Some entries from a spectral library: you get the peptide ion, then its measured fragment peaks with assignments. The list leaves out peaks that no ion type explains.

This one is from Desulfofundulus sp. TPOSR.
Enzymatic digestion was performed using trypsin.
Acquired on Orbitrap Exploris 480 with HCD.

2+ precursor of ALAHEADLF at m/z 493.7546
```text
- 102.056:3 immonium E
- 110.072:10 immonium H
- 120.081:100 immonium F
- 157.134:13 a2+
- 166.087:86 y1+
- 185.129:4 b2+
- 209.104:4 internal AH
- 267.110:7 internal HE
- 279.172:8 y2+
- 338.147:5 internal AHE
- 354.670:3 b7++
- 365.232:4 a4+
- 393.224:13 b4+
- 453.177:16 internal HEAD
- 522.269:17 b5+
- 593.310:11 b6+
- 690.320:4 b7-H2O+
- 708.334:98 b7+
- 793.423:9 a8+
- 821.417:21 b8+
```
How sure: 99%